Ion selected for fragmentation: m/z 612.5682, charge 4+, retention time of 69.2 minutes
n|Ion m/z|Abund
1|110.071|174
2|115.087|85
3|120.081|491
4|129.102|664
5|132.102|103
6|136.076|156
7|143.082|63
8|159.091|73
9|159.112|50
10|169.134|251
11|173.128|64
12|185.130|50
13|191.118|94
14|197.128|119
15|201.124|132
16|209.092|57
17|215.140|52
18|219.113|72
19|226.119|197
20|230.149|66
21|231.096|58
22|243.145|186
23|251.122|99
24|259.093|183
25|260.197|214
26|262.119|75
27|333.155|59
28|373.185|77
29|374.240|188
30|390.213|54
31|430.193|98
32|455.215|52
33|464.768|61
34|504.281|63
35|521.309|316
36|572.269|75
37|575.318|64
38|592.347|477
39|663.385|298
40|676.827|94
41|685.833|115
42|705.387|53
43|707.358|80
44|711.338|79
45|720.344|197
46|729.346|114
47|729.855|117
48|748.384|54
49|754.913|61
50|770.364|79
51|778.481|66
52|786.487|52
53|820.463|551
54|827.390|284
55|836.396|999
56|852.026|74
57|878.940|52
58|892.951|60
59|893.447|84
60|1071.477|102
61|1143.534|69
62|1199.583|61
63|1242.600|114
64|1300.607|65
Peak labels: 132.10 y1, 260.20 y2, 374.24 y3, 521.31 y4, 592.35 y5, 663.39 y6, 259.09 b2, 748.38 b6, 1143.53 b9, 572.27 b9²⁺, 1242.60 b10, 685.83 b11²⁺, 729.35 b12²⁺, 836.40 b14²⁺, 504.28 y4-NH3, 575.32 y5-NH3, 455.22 b4-H2O, 676.83 b11-H2O²⁺, 720.34 b12-H2O²⁺, 770.36 b13-NH3²⁺, 827.39 b14-H2O²⁺, 231.10 a2, 115.09 internal-AA-CO, 143.08 internal-AA, 185.13 internal-IA, 191.12 internal-AF-CO, 197.13 internal-IT-H2O, 215.14 internal-IT, 219.11 internal-AF, 230.15 internal-TK, 243.15 internal-NK, 262.12 internal-FN, 333.16 internal-AFN, 390.21 internal-FNK, 430.19 internal-QSVD, 110.07 H immonium, 120.08 F immonium
Peptide call: EEITKFEEHVQSVDIAAFNKI
Chance of being right: 99%
Modifications: none | Calculated monoisotopic mass: 2446.2380 Da | Error: +2.3 ppm | Explained intensity: 63% | Cleavages seen: 13 of 20 | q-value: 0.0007 | Source protein: Elongation factor 1-delta (EEF1D, P29692) | Order not shown by the fragments: I3-F6, E7-H9, V13-D14

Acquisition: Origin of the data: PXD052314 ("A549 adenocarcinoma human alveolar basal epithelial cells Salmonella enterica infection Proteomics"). The study's record names Escherichia coli and Homo sapiens. The workflow contained no protease digestion step. The mass spectrometer used was Orbitrap Exploris 480, with HCD as the fragmentation method.